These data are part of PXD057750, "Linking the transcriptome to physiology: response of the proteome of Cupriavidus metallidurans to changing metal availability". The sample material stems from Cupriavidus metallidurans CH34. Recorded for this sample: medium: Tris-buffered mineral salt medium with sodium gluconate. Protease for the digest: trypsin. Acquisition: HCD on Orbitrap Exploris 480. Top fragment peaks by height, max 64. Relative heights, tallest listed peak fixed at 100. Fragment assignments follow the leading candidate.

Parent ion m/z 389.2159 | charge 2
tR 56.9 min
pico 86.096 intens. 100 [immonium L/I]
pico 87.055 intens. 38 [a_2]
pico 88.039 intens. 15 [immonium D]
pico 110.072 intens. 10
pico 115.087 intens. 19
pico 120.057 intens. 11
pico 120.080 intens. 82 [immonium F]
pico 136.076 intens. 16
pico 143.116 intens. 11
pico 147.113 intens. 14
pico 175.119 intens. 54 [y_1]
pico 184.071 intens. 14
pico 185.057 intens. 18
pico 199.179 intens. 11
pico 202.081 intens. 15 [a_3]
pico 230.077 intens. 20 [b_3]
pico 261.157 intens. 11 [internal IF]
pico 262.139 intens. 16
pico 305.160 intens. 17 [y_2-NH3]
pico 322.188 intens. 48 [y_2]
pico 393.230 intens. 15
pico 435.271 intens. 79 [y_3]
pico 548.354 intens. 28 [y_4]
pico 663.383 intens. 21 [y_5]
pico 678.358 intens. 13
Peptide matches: {"GGDIIFR": 0.99}
Modified residues: none
Molecular formula: C35H56N10O10
Monoisotopic mass: 776.4181 Da
Precursor mass error: -1.1 ppm
Matched intensity: 76%
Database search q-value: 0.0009
Species: Cupriavidus metallidurans
Peptide ends: one end was not made by the enzyme